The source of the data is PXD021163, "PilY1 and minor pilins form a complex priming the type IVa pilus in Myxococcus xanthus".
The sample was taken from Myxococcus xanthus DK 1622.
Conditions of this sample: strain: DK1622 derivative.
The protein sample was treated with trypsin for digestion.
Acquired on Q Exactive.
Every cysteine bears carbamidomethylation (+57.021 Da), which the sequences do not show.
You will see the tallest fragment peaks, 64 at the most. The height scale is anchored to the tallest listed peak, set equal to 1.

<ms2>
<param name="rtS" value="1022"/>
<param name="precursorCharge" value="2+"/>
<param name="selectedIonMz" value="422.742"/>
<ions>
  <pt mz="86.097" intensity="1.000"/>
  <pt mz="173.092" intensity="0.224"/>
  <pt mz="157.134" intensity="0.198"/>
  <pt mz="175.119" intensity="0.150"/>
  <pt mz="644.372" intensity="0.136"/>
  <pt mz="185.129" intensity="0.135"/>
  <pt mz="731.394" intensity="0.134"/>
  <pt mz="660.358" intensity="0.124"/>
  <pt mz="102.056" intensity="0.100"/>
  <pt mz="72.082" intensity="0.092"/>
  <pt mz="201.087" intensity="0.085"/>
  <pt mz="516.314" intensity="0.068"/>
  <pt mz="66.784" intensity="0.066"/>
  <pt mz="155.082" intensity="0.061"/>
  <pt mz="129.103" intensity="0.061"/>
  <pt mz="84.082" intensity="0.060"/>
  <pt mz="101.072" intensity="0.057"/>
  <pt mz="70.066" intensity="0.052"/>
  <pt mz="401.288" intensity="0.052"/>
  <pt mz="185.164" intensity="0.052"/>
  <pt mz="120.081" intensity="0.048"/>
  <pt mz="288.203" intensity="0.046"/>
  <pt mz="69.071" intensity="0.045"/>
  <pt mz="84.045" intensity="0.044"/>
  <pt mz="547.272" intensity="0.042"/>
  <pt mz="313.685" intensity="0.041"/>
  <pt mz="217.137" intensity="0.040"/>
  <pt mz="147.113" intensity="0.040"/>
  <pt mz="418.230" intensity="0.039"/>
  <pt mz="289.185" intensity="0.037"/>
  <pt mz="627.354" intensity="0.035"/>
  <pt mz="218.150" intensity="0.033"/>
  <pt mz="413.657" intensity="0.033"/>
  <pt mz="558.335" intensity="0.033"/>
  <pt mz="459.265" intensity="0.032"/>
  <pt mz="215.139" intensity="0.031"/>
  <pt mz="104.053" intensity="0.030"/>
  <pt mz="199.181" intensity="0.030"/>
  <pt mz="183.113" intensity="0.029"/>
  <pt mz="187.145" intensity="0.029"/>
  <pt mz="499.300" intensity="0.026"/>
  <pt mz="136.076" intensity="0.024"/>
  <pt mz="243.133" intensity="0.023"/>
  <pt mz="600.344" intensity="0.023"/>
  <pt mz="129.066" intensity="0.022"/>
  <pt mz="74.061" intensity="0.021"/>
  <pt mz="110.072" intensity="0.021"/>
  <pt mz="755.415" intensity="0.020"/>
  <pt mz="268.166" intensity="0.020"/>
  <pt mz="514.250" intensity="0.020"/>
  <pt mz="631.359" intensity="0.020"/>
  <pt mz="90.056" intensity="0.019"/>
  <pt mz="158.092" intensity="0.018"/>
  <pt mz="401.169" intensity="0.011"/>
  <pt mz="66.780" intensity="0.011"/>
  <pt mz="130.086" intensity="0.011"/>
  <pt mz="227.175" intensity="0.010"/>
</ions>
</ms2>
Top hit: IALEEAAK
Probability: 99%
Modifications: none
Calculated monoisotopic mass: 843.4702 Da
Explained intensity: 61%
Bond coverage: 7 of 7
From protein: Riboflavin biosynthesis protein RibD (ribD, Q1D347)
Position in protein: 34-41
Taxon: Myxococcus xanthus
Order taken from the database: none
Ions assigned: 84.045 (immonium E-18), 84.082 (immonium K-17), 86.097 (immonium L/I), 102.056 (immonium E), 129.103 (y1-18), 130.086 (y1-17), 147.113 (y1), 157.134 (a2), 173.092 (EA-28 internal), 185.129 (b2), 201.087 (EA internal), 215.139 (LE-28 internal), 218.150 (y2), 243.133 (LE internal), 289.185 (y3), 401.169 (EEAA internal), 418.230 (y4), 547.272 (y5), 660.358 (y6), 731.394 (y7)